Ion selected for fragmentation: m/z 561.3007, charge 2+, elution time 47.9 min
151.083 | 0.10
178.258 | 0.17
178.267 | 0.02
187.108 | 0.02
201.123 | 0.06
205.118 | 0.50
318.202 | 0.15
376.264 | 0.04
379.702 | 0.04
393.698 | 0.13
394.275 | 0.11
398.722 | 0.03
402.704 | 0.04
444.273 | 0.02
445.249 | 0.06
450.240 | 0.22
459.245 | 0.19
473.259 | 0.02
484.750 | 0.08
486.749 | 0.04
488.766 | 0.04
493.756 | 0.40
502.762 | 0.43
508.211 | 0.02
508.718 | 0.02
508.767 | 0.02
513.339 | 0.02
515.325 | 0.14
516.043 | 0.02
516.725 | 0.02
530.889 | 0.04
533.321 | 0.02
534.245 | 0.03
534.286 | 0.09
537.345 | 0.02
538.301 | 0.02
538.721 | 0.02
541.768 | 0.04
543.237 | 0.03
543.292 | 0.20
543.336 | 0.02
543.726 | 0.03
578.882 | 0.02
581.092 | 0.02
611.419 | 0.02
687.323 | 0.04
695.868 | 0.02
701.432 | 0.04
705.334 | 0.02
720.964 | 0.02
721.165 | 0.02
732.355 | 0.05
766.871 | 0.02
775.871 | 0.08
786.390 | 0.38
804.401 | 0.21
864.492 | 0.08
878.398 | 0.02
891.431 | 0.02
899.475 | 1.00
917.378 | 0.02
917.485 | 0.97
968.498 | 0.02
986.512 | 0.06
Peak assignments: 205.118: y2 +SV, 318.202: y3 +I, 701.432: y6 +RQV, 864.492: y7 +Y, 705.334: b5, 804.401: b6 +V, 402.704: b6^2, 917.485: b7 +I, 459.245: b7^2, 502.762: b8^2 +S, 187.108: y2-18, 687.323: b5-18, 786.390: b6-18, 393.698: b6-18^2, 899.475: b7-18, 450.240: b7-18^2, 986.512: b8-18, 493.756: b8-18^2, 201.123: internal IS
Sequence: EQYRQVISV
Confidence: almost certain, 99%
Also possible: n/a
Intensity explained: 73%
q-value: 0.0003
Species: Homo sapiens

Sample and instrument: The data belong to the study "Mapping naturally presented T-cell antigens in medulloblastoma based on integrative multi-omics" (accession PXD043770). Material from Homo sapiens was analysed. Conditions of this sample: material: brain tumor tissue; clinical group: medulloblastoma; extract: HLA class I immunoprecipitation (W6/32). The workflow contained no protease digestion step. Spectra were acquired by CID fragmentation; the instrument was Orbitrap Fusion Lumos.